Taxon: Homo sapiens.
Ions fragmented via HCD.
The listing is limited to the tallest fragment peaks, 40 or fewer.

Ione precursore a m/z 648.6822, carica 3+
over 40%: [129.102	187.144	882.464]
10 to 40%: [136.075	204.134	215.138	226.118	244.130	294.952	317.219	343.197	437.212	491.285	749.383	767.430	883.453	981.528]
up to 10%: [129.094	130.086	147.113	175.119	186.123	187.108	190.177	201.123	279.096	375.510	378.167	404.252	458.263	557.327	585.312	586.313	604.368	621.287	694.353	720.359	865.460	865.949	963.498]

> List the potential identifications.
TIKDVYDKVDYLSSLGK (firm)

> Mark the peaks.
y_1 = 147.11, y_2 = 204.13, y_3 = 317.22, y_4 = 404.25, y_5 = 491.29, y_6 = 604.37, y_7 = 767.43, y_8 = 882.46, y_9 = 981.53, y_12++ = 694.35, y_15++ = 865.46, b_2 = 215.14, b_4 = 458.26, b_5 = 557.33, y_1-H2O = 129.10, y_1-NH3 = 130.09, y_2-H2O = 186.12, y_2-NH3 = 187.11, a_2 = 187.14, internal LS = 201.12, internal KD = 244.13, internal YD = 279.10, internal KDV = 343.20, internal DVY = 378.17, immonium Y = 136.08

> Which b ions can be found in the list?
b2, b4 and b5.

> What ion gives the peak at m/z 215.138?
The signal at m/z 215.138 corresponds to b_2, namely the first 2 residues (TI), charge 1+.

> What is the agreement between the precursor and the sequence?
m/z (calc) = 648.6823; error = -0.2 ppm.

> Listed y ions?
y1, y2, y3, y4, y5, y6, y7, y8, y9, y12 and y15.